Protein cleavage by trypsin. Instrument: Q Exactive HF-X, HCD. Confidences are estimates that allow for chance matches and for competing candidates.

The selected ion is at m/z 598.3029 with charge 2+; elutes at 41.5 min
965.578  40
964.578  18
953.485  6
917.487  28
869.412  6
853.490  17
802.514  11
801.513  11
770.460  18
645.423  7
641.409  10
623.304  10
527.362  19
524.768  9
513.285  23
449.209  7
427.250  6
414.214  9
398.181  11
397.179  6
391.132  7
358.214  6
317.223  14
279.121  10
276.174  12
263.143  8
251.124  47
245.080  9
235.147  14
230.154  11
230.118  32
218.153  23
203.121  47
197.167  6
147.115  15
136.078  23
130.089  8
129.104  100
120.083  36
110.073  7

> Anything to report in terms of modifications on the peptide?
Yes. Present: oxidation on M3.

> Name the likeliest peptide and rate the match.
FMM(+15.99)ENPIVAK
Posterior probability: 99%
Runners-up: none in contention

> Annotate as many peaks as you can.
y1 +K = 147.115, y2 +A = 218.153, y3 +V = 317.223, y5 +PI = 527.362, y6 +N = 641.409, y8 +M(+15.99)E = 917.487, y9 2+ +M = 524.768, b2 +FM = 279.121, y1-H2O = 129.104, y1-NH3 = 130.089, y8-CH4SO = 853.490, a2 = 251.124, int(M(+15.99)EN) = 391.132, F immonium = 120.083

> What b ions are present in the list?
b2.

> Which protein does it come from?
DNA gyrase subunit B (gyrB, A0AB35FYF1, Leuconostoc gelidum), residues 393 to 402 (shared; other genes: 1).

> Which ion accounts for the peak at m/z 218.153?
Ion: y2. m/z: 218.153. Corresponds to the last 2 residues (AK), charge 1+.

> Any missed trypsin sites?
Missed sites: 0.